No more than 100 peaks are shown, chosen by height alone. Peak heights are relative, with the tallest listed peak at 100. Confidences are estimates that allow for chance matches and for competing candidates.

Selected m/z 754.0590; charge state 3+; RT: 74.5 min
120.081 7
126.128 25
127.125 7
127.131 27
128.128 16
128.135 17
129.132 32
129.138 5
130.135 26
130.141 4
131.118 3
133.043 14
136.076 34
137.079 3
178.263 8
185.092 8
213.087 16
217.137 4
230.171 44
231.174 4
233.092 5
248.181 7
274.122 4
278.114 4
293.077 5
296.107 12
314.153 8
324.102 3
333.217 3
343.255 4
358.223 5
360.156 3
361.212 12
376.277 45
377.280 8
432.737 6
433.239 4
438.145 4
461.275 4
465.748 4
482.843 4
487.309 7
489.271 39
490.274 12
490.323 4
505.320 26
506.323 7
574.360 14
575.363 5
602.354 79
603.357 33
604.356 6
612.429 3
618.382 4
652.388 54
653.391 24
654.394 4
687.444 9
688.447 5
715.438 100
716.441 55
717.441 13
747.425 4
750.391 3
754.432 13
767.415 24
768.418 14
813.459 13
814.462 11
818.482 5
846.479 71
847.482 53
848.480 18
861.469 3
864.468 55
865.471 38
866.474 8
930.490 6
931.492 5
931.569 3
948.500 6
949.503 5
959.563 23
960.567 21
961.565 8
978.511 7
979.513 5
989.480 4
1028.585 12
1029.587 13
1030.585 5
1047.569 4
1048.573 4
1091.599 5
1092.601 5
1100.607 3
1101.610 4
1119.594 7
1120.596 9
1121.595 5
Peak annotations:
y1 +K(tmt) 376.277
y2 +E 505.320
y3 +F 652.388
y4 +D 767.415
y5 +P 864.468
y5++ 432.737
y6 +N 978.511
b1 +(tmt)-M 361.212
b2 +Q 489.271
b3 +L 602.354
b4 +I 715.438
b5 +M 846.479
b6 +L 959.563
b7 +C(cam) 1119.594
y2-H2O 487.309
y4-NH3 750.391
a1 333.217
a2 461.275
a3 574.360
a4 687.444
a5 818.482
a6 931.569
a7 1091.599
int. PD-CO 185.092
int. PD 213.087
int. LC(cam) 274.122
int. YN 278.114
int. C(cam)Y-CO 296.107
int. C(cam)Y 324.102
int. PDF 360.156
int. C(cam)YN 438.145
imm F 120.081
imm C(cam) 133.043
imm Y 136.076
whole tag 230.171
reporter 126.128
reporter 127.125
reporter 127.131
reporter 128.128
reporter 128.135
reporter 129.132
reporter 129.138
reporter 130.135
reporter 130.141
imm Y M+1 137.079
whole tag M+1 231.174
y1 M+1 377.280
y5++ M+1 433.239
b2 M+1 490.274
y2 M+1 506.323
a3 M+1 575.363
b3 M+1 603.357
b3 M+2 604.356
y3 M+1 653.391
y3 M+2 654.394
a4 M+1 688.447
b4 M+1 716.441
b4 M+2 717.441
y4 M+1 768.418
b5 M+1 847.482
b5 M+2 848.480
y5 M+1 865.471
y5 M+2 866.474
b6 M+1 960.567
b6 M+2 961.565
y6 M+1 979.513
a7 M+1 1092.601
b7 M+1 1120.596
b7 M+2 1121.595
Call: (tmt)-MQLIMLC(cam)YNPDFEK(tmt) - 99%
Formula: C96[13C]8H164N20[15N]2O27S3
Calculated mass: 2259.1507 Da
Mass error: +2.0 ppm
Matched intensity: 88%
Bond coverage: 13 of 13
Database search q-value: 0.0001
Observed mass: 2259.155 Da
Residues the ladder does not order: none

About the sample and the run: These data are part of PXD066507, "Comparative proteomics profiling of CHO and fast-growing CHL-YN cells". Origin (species): Cricetulus griseus. Conditions of this sample: tmt channels: CHO-K1-IgG cells, CHL-YN-IgG cells, lung tissue (triplicates); fraction: 24. Proteins were subjected to digestion with trypsin. Instrument and fragmentation method: Orbitrap Fusion Lumos, HCD.